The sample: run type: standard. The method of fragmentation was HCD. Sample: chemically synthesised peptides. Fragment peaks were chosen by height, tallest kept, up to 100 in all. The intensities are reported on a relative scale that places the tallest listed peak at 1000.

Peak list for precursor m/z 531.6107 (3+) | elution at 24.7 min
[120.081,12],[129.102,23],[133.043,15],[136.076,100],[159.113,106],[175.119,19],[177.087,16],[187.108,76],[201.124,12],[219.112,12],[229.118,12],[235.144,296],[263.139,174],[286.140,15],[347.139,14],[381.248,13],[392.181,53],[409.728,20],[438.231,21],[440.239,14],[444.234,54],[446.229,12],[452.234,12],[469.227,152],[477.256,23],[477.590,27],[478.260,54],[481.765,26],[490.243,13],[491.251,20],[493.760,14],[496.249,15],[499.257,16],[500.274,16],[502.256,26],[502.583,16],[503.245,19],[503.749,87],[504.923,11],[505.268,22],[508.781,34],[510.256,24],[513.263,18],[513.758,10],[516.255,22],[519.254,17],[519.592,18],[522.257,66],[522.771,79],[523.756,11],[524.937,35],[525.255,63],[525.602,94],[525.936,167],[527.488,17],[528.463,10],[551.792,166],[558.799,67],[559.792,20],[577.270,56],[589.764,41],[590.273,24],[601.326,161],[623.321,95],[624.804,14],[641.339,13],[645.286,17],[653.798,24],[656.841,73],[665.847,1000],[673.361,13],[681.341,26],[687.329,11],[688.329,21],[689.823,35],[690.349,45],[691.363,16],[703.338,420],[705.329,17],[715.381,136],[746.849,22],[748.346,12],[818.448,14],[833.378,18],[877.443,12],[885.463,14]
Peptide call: YVEVFHKISNSNR
Match confidence: almost certain, 99%
Modifications: none; Theoretical neutral mass: 1591.8107 Da; Error: -0.3 ppm; Measured neutral mass: 1591.810 Da; Order not shown by the fragments: S9-N12
Fragment annotation:
120.08 imm(F)
136.08 imm(Y)
175.12 y1
201.12 internal IS
229.12 internal VE
235.14 a2
263.14 b2
392.18 b3
409.73 y7^2+
444.23 y11^3+
477.26 y12^3+
477.59 y12^3+ 13C
478.26 y8^2+
491.25 b4
500.27 b8-NH3^2+
508.78 b8^2+
525.94 p-NH3^3+
551.79 y9^2+
577.27 y5
601.33 y10^2+
656.84 y11-H2O^2+
665.85 y11^2+
690.35 y6
715.38 y12^2+
818.45 y7
885.46 b7-H2O